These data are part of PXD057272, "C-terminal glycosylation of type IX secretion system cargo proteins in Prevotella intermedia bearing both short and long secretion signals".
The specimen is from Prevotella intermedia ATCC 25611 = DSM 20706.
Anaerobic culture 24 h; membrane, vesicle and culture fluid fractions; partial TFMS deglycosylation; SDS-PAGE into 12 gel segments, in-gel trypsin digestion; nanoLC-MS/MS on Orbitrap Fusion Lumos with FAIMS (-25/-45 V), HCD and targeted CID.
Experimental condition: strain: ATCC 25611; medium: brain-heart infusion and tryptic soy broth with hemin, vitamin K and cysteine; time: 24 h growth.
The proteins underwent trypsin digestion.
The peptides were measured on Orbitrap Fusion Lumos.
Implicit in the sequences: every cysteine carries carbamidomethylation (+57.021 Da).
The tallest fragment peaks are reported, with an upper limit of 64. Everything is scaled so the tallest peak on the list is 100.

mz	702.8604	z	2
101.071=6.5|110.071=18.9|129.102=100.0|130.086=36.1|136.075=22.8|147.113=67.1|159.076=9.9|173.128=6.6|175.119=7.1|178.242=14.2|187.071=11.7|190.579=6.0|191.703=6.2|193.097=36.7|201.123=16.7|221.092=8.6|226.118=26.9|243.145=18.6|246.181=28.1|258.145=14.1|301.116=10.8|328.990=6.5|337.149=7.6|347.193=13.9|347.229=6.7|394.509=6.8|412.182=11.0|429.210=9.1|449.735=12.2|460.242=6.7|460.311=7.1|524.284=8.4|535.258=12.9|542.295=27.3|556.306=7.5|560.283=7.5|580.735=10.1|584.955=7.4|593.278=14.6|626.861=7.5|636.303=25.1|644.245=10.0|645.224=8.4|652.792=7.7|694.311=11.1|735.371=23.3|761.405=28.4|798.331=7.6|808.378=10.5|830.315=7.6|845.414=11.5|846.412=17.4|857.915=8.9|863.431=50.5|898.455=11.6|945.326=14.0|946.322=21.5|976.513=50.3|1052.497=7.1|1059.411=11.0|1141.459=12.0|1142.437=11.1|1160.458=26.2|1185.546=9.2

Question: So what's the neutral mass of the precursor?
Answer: The value is 1403.706 Da, the product of (m/z − 1.00728) and 2.

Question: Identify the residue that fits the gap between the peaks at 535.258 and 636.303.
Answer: Observed 101.045, residue mass 101.048, matched to threonine (T).

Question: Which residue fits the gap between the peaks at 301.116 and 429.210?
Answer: The two peaks differ by 128.094; this matches lysine (K), residue mass 128.095.

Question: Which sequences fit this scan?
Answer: GENKIQVTGMAEK
Estimated confidence: 99%

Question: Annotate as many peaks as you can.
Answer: 101.071 (Imm-Q), 129.102 (y1-H2O+), 130.086 (y1-NH3+), 147.113 (y1+), 159.076 (a2+), 187.071 (b2+), 258.145 (y2-H2O+), 301.116 (b3+), 347.193 (y3+), 412.182 (b4-NH3+), 429.210 (b4+), 524.284 (b5-H2O+), 535.258 (y5+), 542.295 (b5+), 636.303 (y6+), 735.371 (y7+), 845.414 (y8-H2O+), 846.412 (y8-NH3+), 863.431 (y8+), 976.513 (y9+)
Probable second peptide in the scan: GYDGNHGEDITVK [z=2] - 221.092 (b2+), 246.181 (y2+), 347.229 (y3+), 460.311 (y4+), 644.245 (b6+), 761.405 (y7+)